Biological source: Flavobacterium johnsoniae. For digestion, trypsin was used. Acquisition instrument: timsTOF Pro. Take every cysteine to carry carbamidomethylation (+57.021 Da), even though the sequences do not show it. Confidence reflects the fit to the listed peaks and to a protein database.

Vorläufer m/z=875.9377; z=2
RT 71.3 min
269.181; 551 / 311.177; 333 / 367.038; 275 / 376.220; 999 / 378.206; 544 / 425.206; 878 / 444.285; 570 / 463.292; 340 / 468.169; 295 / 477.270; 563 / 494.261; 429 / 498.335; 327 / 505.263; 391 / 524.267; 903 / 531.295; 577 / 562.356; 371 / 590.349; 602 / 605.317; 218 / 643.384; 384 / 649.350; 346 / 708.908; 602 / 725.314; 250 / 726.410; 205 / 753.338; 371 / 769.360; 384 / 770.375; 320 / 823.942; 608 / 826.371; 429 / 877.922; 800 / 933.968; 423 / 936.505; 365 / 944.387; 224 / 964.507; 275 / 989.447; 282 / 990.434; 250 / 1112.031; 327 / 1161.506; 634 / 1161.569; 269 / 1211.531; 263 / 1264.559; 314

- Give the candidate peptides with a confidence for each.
  VLYLTATYGNMVDYK
Probability: 99%
Next best: none

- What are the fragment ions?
  376.22 (b3), 425.21 (y3), 524.27 (y4), 562.36 (a5), 590.35 (b5), 643.38 (b6-H2O), 769.36 (y6), 826.37 (y7), 964.51 (b9-H2O), 989.45 (y8), 1161.51 (y10)

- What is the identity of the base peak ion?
  The ion at m/z 376.220 is b3, corresponding to the first 3 residues (VLY), charge 1+.